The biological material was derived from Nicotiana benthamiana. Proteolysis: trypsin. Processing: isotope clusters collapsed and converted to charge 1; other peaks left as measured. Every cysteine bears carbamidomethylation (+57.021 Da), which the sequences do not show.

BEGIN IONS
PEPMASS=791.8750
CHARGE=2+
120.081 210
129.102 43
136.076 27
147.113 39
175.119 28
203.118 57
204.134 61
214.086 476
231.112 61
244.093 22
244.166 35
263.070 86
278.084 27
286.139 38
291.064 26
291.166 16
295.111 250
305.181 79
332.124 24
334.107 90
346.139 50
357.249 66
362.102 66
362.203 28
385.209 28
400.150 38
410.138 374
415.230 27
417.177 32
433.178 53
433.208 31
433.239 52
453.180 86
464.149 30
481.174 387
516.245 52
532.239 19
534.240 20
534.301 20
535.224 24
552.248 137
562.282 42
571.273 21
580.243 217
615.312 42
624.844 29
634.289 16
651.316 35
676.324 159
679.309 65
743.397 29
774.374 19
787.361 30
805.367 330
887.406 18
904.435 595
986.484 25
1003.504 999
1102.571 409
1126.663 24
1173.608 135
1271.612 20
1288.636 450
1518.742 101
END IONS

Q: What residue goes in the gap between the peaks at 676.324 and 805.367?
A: The interval measures 129.043 and matches glutamate (E), residue mass 129.043.

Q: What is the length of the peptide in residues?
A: Peptide length = 14 residues.

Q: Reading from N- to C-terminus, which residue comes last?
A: Lysine, written K.

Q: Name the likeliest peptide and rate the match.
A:
#1 FM(+15.99)DAVVVENEQTGK 0.99

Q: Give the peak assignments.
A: 120.081 imm(F) | 129.102 y1-H2O | 147.113 y1 | 204.134 y2 | 231.112 b2-CH4SO | 244.093 int EN | 263.070 int M(+15.99)D | 286.139 int DAV | 295.111 b2 | 305.181 y3 | 334.107 int M(+15.99)DA | 346.139 b3-CH4SO | 385.209 int DAVV | 410.138 b3 | 415.230 y4-H2O | 417.177 b4-CH4SO | 433.178 int M(+15.99)DAV | 433.239 y4 | 453.180 a4 | 481.174 b4 | 516.245 b5-CH4SO | 552.248 a5 | 562.282 y5 | 580.243 b5 | 615.312 b6-CH4SO | 651.316 a6 | 676.324 y6 | 679.309 b6 | 787.361 y7-H2O | 805.367 y7 | 887.406 y8-NH3 | 904.435 y8 | 986.484 y9-NH3 | 1003.504 y9 | 1102.571 y10 | 1173.608 y11 | 1271.612 y12-NH3 | 1288.636 y12

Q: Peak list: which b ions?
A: b2, b3, b4, b5 and b6.

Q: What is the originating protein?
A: Structural maintenance of chromosomes protein (LOC104217828, A0A1U7VNC6, Nicotiana sylvestris), residues 545 to 558; it is shared, with other genes numbering 1.

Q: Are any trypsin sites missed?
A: None.

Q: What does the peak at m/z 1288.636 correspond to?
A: m/z 1288.636 corresponds to y12, i.e. the last 12 residues (DAVVVENEQTGK), charge 1+.